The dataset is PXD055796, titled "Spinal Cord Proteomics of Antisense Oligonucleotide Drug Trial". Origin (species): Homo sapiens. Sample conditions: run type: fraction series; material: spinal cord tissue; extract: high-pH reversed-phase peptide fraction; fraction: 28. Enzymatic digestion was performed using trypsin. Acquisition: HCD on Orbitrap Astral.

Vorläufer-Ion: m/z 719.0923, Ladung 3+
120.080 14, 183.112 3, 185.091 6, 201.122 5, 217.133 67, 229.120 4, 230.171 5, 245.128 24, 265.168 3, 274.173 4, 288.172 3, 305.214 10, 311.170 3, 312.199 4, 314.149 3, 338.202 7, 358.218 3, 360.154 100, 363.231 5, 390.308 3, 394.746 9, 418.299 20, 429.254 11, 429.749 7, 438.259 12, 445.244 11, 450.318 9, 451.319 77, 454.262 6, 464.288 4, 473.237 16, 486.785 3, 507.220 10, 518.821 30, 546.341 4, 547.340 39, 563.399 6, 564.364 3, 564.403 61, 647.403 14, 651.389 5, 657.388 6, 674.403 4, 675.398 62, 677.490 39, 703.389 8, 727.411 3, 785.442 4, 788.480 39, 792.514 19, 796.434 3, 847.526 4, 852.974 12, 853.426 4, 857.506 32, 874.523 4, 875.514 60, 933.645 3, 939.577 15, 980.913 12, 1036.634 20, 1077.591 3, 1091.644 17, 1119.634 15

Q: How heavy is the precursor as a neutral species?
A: With 1.00728 as the proton mass, (m/z − 1.00728) × 3 = 2154.255 Da.

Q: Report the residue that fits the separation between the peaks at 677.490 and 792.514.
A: Peak-to-peak difference 115.024; matches aspartate (D), residue mass 115.027.

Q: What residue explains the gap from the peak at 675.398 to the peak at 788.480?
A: The gap comes to 113.082. The residue that fits is leucine or isoleucine (L/I), residue mass 113.084.

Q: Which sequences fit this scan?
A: (+304.21)-LEQISPFPFDLIK(+304.21) (very high, 99%)

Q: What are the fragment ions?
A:
- immonium F, 120.08
- int. IS-H2O, 183.11
- int. SP, 185.09
- int. IS, 201.12
- int. PF-CO, 217.13
- int. PF, 245.13
- intact tag, 305.21
- int. PFD, 360.15
- b1, 418.30
- int. ISPF, 445.24
- y1, 451.32
- int. PFDL, 473.24
- int. FPFD, 507.22
- y6++, 518.82
- b2, 547.34
- y2, 564.40
- a3, 647.40
- b3-H2O, 657.39
- b3, 675.40
- y3, 677.49
- b4, 788.48
- y4, 792.51
- b5-H2O, 857.51
- b5, 875.51
- y5, 939.58
- y6, 1036.63
- a7, 1091.64
- b7, 1119.63

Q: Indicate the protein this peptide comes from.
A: 2-oxoglutarate dehydrogenase-like, mitochondrial (OGDHL, Q9ULD0), residues 916 to 928.

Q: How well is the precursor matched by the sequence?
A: We calculate m/z 719.0935, so the error is -1.6 ppm.

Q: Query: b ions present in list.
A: b1, b2, b3, b4, b5 and b7.

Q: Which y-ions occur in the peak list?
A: y1, y2, y3, y4, y5 and y6.